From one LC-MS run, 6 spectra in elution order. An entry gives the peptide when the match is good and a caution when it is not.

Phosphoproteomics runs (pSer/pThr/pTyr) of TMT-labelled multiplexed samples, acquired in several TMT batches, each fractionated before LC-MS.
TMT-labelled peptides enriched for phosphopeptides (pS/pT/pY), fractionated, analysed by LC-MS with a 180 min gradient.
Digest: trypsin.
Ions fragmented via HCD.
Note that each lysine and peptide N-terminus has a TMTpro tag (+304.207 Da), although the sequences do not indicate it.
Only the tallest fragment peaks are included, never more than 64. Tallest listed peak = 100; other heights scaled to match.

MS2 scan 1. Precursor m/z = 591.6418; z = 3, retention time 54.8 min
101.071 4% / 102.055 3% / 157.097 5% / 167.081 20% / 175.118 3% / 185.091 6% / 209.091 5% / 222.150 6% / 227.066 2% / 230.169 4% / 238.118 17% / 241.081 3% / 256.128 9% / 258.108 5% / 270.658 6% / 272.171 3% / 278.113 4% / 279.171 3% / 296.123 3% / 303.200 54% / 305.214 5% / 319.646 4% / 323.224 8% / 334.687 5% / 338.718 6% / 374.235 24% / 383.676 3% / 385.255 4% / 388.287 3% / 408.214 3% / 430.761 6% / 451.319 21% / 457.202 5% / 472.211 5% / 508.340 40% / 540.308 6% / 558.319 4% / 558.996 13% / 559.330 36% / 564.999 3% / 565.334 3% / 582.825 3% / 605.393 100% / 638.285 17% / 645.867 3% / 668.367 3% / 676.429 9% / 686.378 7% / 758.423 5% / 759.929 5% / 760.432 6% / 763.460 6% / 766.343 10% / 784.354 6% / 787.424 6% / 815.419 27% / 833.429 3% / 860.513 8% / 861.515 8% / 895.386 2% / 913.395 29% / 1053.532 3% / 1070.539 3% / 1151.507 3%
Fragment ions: y1 +K = 451.319, y2 +G = 508.340, y3 +P = 605.393, y3^2 = 303.200, y4 +A = 676.429, y4^2 = 338.718, y5 +S = 763.460, y6 +P = 860.513, y6^2 = 430.761, b1 +S[Phospho] = 472.211, b4 +PSQ = 784.354, b5 +E = 913.395, b3-H3PO4 = 558.319, b3-H2O = 638.285, b4-H3PO4 = 686.378, b4-H2O = 766.343, b5-H3PO4 = 815.419, b5-H2O = 895.386, b8-H3PO4 = 1070.539, internal PS-CO = 157.097, internal PS-H2O = 167.081, internal PS = 185.091, internal PSA-H2O = 238.118, internal PSA = 256.128, internal QE = 258.108, immonium Q = 101.071, immonium E = 102.055, cleaved tag = 305.214, y6 13C = 861.515
Top hit: S[Phospho]PSQEPSAPGK
Posterior probability: 0.99
Residues the ladder does not order: P2-Q4

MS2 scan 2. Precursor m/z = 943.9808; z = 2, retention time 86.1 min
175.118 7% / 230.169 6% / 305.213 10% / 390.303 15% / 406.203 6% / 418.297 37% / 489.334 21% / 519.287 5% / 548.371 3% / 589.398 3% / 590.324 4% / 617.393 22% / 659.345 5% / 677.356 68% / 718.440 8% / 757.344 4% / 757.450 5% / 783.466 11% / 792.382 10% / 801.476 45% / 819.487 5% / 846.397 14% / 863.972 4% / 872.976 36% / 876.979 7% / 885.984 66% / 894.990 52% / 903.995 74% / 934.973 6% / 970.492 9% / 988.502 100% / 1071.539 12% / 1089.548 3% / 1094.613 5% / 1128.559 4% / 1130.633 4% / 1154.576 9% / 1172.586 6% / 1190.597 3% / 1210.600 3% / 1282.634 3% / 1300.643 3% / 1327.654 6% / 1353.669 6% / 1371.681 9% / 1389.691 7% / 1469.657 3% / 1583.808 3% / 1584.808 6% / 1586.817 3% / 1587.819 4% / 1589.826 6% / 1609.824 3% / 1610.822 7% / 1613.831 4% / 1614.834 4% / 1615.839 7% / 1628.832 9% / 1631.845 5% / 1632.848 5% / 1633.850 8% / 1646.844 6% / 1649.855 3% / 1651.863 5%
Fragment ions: y1 +R = 175.118, y4 +GSS = 406.203, y5 +L = 519.287, y6 +A = 590.324, y7 +S = 677.356, y8 +D = 792.382, y10 +PV = 988.502, y14 = 1469.657, b1 +L = 418.297, b2 +A = 489.334, b3 +Q = 617.393, b4 +T = 718.440, b8 = 1210.600, y7-H2O = 659.345, y10-H2O = 970.492, y11-H3PO4 = 1071.539, y12-H3PO4 = 1172.586, y13-H3PO4 = 1300.643, y14-H3PO4 = 1371.681, b5-H3PO4 = 801.476, a1 = 390.303, a3 = 589.398, p-H3PO4^2 = 894.990, p-H2O^2 = 934.973, cleaved tag = 305.213
Top hit: LAQTT[Phospho]PVDSALGSSR
Posterior probability: 0.98
Residues the ladder does not order: P6-V7, G12-S14

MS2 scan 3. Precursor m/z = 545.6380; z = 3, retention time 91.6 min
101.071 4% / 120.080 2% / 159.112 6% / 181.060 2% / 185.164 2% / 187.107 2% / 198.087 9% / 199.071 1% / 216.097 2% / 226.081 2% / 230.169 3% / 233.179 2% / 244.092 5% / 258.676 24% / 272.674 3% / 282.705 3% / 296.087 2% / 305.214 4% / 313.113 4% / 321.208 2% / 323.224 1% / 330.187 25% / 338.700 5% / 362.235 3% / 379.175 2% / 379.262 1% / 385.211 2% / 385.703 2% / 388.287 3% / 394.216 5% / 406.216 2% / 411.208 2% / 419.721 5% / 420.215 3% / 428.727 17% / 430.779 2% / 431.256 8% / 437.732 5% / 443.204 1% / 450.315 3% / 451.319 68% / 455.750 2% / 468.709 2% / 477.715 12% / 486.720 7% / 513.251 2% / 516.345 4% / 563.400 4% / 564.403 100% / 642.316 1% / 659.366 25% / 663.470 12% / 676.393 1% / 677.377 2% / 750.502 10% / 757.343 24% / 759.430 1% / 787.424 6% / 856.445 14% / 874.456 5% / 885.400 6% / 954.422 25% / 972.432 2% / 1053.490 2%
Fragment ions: y1 +K = 451.319, y2 +L = 564.403, y2^2 = 282.705, y3 +V = 663.470, y4 +S = 750.502, b1 +G = 362.235, b3 +S[Phospho]I = 642.316, b4 +D = 757.343, b5 +Q = 885.400, b6 +S = 972.432, y5-H2O^2 = 430.779, b2-H3PO4 = 431.256, b4-H3PO4 = 659.366, b5-H3PO4 = 787.424, b6-H3PO4 = 874.456, b6-H2O = 954.422, b7-H2O = 1053.490, internal SV-CO = 159.112, internal SV = 187.107, internal QS-H2O = 198.087, internal QS = 216.097, internal DQ = 244.092, immonium Q = 101.071, cleaved tag = 305.214
Top hit: GS[Phospho]IDQSVLK
Posterior probability: 0.99
Residues the ladder does not order: S2-I3

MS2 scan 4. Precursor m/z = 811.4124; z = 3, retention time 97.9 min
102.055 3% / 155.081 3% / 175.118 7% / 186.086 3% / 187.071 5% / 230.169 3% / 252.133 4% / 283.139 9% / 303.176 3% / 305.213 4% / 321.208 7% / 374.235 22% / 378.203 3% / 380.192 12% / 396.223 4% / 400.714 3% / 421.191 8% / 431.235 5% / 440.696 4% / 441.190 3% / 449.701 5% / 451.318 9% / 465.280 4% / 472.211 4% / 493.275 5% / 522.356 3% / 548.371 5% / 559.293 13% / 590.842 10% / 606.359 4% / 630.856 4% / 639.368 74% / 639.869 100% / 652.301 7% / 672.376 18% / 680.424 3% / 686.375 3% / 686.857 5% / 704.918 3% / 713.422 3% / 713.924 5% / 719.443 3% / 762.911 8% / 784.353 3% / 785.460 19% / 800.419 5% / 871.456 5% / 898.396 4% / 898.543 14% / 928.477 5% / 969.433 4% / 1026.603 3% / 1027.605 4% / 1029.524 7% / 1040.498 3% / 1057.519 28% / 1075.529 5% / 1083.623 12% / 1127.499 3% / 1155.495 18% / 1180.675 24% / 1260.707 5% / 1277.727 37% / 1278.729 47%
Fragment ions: y1 +R = 175.118, y2 +Q = 303.176, y3 +Q = 431.235, y4 +Q = 559.293, y5 +L = 672.376, y6 +L = 785.460, y7 +L = 898.543, y8 +Q = 1026.603, y9 +G = 1083.623, y10 +P = 1180.675, y10^2 = 590.842, y11 +P = 1277.727, y11^2 = 639.368, b1 +S[Phospho] = 472.211, b4 +PTN = 784.353, b6 +GG = 898.396, b7 +A = 969.433, b9 +GE = 1155.495, y11-NH3 = 1260.707, y11-NH3^2 = 630.856, b3-H2O = 652.301, b4-H3PO4 = 686.375, b6-H3PO4 = 800.419, b7-H3PO4 = 871.456, b8-H3PO4 = 928.477, b9-H3PO4 = 1057.519, a9 = 1127.499, internal PG = 155.081, internal GQ = 186.086, internal GE = 187.071, internal PPG = 252.133, internal PGQ = 283.139, internal PPGQ = 380.192, internal PGQL = 396.223, internal PPGQL = 493.275, internal PPGQLL = 606.359, immonium E = 102.055, cleaved tag = 305.213, y11^2 13C = 639.869, y8 13C = 1027.605, y11 13C = 1278.729
Top hit: S[Phospho]PTNGGAGEPPGQLLLQQQR
Posterior probability: 0.99
Residues the ladder does not order: P2-N4, G8-E9

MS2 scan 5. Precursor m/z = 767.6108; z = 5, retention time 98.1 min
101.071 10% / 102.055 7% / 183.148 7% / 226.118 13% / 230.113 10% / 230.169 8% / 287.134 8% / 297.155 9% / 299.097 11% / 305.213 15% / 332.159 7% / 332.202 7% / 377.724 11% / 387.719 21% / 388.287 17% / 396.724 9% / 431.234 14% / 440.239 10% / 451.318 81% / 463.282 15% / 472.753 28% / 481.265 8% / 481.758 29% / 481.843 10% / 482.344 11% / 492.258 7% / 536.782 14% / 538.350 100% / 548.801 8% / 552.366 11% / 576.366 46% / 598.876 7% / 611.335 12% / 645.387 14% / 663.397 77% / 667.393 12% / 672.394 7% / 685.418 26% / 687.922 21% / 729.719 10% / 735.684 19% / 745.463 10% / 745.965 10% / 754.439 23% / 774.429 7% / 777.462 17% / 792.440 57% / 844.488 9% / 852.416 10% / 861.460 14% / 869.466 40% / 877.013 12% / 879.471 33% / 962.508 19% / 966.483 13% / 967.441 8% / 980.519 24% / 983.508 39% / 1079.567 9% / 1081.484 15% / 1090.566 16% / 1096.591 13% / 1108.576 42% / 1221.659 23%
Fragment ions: y1 +K = 451.318, y2 +S = 538.350, y3 +E = 667.393, y6^2 +PKM[Oxidation] = 672.394, y6-H2O^2 = 663.397, immonium E = 102.055, cleaved tag = 305.213
Top hit: PGTPGEGMLSSDLDRISTEELPKM[Oxidation]ESK picked at isotope +1
Posterior probability: 0.15
Could also be: ASITDVASQ[Deamidated]VSVVSMSQLWEDSVLTVTFPK 0.10; ASITDVASQVSVVSMSQ[Deamidated]LWEDSVLTVTFPK 0.10

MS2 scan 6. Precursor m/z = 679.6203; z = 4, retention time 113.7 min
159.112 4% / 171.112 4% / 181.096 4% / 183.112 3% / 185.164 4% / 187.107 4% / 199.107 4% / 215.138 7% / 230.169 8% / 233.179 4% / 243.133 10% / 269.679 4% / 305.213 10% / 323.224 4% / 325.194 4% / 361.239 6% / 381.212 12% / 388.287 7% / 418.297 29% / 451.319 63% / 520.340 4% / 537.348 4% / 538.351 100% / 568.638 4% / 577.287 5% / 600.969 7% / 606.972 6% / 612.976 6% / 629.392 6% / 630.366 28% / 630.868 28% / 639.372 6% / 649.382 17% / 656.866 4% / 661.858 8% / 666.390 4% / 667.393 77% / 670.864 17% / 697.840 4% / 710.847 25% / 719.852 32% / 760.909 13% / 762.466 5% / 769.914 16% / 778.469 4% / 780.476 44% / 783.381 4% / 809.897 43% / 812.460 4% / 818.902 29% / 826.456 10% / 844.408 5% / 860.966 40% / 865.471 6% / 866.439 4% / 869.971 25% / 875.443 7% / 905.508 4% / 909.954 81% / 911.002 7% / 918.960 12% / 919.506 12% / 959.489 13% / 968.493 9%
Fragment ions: y1 +K = 451.319, y2 +S = 538.351, y2^2 = 269.679, y3 +E = 667.393, y4 +L = 780.476, b1 +L = 418.297, b3 +PN = 629.392, b7^2 = 577.287, b10^2 +PST = 719.852, b12^2 +PT = 818.902, b13^2 +I = 875.443, b14^2 +S = 918.960, b15^2 +V = 968.493, y2-H2O = 520.340, y3-H2O = 649.382, y3-H2O^2 = 325.194, y4-H2O = 762.466, y9-NH3^2 = 630.868, b5-H3PO4 = 812.460, b10-H3PO4^2 = 670.864, b10-H2O^2 = 710.847, b12-H3PO4^2 = 769.914, b12-H2O^2 = 809.897, b13-H3PO4^2 = 826.456, b13-H2O^2 = 866.439, b14-H3PO4^2 = 869.971, b14-H2O^2 = 909.954, b15-H3PO4^2 = 919.506, b15-H2O^2 = 959.489, internal SV-CO = 159.112, internal TP-CO = 171.112, internal TP-H2O = 181.096, internal SV = 187.107, internal TP = 199.107, internal TI = 215.138, internal LE = 243.133, cleaved tag = 305.213
Top hit: LPNNS[Phospho]SRPSTPTISVLESK
Posterior probability: 0.60
Could also be: LPNNSS[Phospho]RPSTPTISVLESK 0.25; LPNNSSRPST[Phospho]PTISVLESK 0.10
The fragments leave the site open.